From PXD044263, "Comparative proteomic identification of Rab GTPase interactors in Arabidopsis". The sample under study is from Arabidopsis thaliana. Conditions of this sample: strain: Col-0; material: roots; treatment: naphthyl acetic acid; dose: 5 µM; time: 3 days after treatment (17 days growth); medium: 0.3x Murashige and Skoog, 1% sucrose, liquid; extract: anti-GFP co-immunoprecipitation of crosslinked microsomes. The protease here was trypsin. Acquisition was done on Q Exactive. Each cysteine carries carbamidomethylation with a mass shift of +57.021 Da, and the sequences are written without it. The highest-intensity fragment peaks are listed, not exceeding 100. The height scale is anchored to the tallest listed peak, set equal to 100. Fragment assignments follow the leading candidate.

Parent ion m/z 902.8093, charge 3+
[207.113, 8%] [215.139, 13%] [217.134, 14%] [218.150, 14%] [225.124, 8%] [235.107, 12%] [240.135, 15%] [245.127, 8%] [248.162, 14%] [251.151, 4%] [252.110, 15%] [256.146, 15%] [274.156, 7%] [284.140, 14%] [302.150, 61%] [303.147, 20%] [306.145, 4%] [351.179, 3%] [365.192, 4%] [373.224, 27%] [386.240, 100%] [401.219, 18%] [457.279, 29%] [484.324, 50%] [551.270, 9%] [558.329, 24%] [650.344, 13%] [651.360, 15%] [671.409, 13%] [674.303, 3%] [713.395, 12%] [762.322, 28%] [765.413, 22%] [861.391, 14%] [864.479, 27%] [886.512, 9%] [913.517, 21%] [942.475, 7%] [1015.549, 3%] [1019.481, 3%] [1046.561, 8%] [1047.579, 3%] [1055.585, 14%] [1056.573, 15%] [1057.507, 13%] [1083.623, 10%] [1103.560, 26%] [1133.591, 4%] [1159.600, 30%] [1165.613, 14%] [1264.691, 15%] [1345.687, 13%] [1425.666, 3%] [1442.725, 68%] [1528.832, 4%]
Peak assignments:
215.139 → int(TI)
217.134 → int(PF-CO)
218.150 → y2
240.135 → int(APA)
245.127 → int(PF)
251.151 → int(LH)
252.110 → int(HN)
274.156 → a3
284.140 → b3-H2O
302.150 → b3
351.179 → int(HNV)
365.192 → int(LHN)
373.224 → a4
386.240 → y4
401.219 → b4
457.279 → y5
551.270 → int(WLHN)
558.329 → y6
671.409 → y7
765.413 → b13-H2O^2
886.512 → y9
1015.549 → y10
1159.600 → y12
1165.613 → b10
1264.691 → b11
1345.687 → y13
1442.725 → y14
Sequences that fit:
- GPFVTIWLHNVPWGSENTLTAPAAK: 99%
PTMs: none | Elemental formula: C127H188N32O34 | Precursor error: +3.5 ppm | Explained intensity: 60% | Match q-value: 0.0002 | Stretches of unproven order: G1-F3, T5-N10, G14-S15, N17-T18, P22-A23, A24-K25